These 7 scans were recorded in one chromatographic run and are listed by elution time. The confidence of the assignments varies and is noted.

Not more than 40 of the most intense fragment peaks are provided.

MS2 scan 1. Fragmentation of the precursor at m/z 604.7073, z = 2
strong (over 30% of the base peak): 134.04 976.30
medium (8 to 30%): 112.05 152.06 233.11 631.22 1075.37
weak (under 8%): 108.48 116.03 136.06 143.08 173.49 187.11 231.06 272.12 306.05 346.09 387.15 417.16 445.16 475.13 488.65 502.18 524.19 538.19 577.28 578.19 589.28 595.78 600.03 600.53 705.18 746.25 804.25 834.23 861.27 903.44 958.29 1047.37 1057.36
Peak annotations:
134.04  y1
233.11  y2
578.19  y5
143.08  b2
272.12  b3
387.15  b4
502.18  b5
631.22  b6
746.25  b7
861.27  b8
976.30  b9
1075.37  b10
116.03  y1-H2O
445.16  y4-H2O
804.25  y7-H2O
958.29  b9-H2O
1057.36  b10-H2O
1047.37  a10
231.06  int(DD)
346.09  int(DDD)
475.13  int(DDED)
Leading candidate: AAEDDEDDDVD (prob. 0.99)

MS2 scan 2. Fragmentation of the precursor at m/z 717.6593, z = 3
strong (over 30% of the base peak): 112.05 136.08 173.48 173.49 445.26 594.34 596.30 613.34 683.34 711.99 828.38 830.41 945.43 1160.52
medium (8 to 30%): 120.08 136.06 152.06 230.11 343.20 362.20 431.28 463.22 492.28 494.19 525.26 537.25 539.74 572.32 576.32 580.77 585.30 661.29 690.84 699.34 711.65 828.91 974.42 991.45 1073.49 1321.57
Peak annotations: no assignments
Leading candidate: no confident match

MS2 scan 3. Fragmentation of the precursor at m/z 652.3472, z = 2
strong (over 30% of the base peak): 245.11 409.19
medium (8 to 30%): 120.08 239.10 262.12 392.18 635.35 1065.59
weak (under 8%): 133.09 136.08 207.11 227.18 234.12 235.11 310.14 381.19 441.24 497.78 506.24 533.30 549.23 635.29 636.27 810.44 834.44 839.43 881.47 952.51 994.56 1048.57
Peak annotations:
239.10  y2
310.14  y3
834.44  y9
227.18  b2
810.44  b8
881.47  b9
994.56  b10
1065.59  b11
1048.57  b11-NH3
136.08  imm. Y
Leading candidate: IINEPTAAAIAYG (prob. 0.85); or IINEPTAAALAYG (prob. 0.05)
These differ only by I and L, which have the same mass.

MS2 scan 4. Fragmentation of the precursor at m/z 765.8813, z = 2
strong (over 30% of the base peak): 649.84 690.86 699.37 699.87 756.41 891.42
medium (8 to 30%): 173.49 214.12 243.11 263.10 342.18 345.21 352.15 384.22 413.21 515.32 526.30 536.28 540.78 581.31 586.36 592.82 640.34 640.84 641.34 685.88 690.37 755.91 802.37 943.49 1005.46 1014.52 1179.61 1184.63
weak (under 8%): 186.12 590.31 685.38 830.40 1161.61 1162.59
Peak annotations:
352.15  y3
891.42  y8
1005.46  y9
243.11  b2
342.18  b3
413.21  b4
526.30  b5
640.34  b6
1179.61  b11
1161.61  b11-H2O
1162.59  b11-NH3
Leading candidate: NQVALNPQNTVFDA (prob. 0.90)

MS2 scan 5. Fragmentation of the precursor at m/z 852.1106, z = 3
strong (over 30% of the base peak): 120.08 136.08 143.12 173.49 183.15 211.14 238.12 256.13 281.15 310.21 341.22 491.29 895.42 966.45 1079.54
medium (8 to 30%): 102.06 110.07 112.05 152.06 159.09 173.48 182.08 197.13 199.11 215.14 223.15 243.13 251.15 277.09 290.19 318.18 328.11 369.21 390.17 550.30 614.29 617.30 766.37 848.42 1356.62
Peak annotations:
182.08  y1
281.15  y2
491.29  y4
251.15  b2
550.30  b5
766.37  b7
895.42  b8
966.45  b9
1079.54  b10
848.42  b15^2
223.15  a2
238.12  int(PTG-H2O)
256.13  int(PTG)
310.21  int(PIV)
341.22  int(LNL)
369.21  int(LPTG)
390.17  int(IM[+15.9949]E)
102.06  imm. E
110.07  imm. H
136.08  imm. Y
Leading candidate: HLEGLSEEAIM[+15.9949]ELNLPTGIPIVY (prob. 0.90)

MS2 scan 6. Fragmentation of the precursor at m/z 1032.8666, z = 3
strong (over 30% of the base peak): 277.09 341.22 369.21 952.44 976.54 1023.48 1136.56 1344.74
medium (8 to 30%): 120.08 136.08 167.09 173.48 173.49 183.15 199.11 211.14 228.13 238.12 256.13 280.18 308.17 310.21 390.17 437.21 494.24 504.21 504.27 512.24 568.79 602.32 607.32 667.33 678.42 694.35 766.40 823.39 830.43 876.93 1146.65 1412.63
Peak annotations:
504.27  y4
667.33  y5
766.40  y6
976.54  y8
1146.65  y10
1344.74  y12
308.17  b2
437.21  b3
494.24  b4
607.32  b5
694.35  b6
823.39  b7
952.44  b8
1023.48  b9
512.24  b9^2
1136.56  b10
568.79  b10^2
1412.63  b12
876.93  b15^2
167.09  a1
280.18  a2
183.15  int(LP-CO)
199.11  int(PT)
211.14  int(LP)
228.13  int(LN)
238.12  int(PTG-H2O)
256.13  int(PTG)
277.09  int(M[+15.9949]E)
310.21  int(PIV)
341.22  int(LNL)
369.21  int(LPTG)
390.17  int(IM[+15.9949]E)
504.21  int(M[+15.9949]ELN)
602.32  int(PIVYE)
136.08  imm. Y
Leading candidate: [+57.0215]-HLEGLSEEAIM[+15.9949]ELNLPTGIPIVYELDK (prob. 0.65); or H[+57.0215]LEGLSEEAIM[+15.9949]ELNLPTGIPIVYELDK (prob. 0.10); or anything else (prob. 0.25)
Too few site-determining ions to place the modification firmly.

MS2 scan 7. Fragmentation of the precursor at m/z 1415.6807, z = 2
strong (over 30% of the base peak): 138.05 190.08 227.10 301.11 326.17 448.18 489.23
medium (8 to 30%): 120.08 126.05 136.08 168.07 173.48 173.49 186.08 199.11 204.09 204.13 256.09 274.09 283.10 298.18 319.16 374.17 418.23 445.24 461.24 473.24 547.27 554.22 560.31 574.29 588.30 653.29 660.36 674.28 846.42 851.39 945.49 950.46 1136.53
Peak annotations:
204.13  y2
319.16  y3
418.23  y4
547.27  y5
660.36  y6
846.42  y8
945.49  y9
301.11  b2
448.18  b3
674.28  b5
283.10  b2-H2O
298.18  int(VPT)
326.17  int(PEV)
374.17  int(FPE)
445.24  int(PTVF)
461.24  int(YVPT)
473.24  int(FPEV)
489.23  int(PEVY)
554.22  int(FENY)
574.29  int(PTVFE)
588.30  int(PEVYV)
120.08  imm. F
136.08  imm. Y
Leading candidate: [+57.0215]-DQFPEVYVPTVFENYVADIEVDGK (prob. 0.35); or anything else (prob. 0.65)

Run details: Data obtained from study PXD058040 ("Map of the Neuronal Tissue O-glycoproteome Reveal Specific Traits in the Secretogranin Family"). Sample organism: Homo sapiens. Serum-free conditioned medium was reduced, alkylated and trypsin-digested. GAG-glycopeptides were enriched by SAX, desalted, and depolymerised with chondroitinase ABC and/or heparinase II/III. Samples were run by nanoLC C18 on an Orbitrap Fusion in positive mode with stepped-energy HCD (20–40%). The sample: strain: SH-SY5Y; material: conditioned culture medium (secretome); genotype: wild type; medium: serum-free RPMI. Proteins were subjected to digestion with trypsin. Fragment spectra were generated by HCD and measured on Orbitrap Fusion.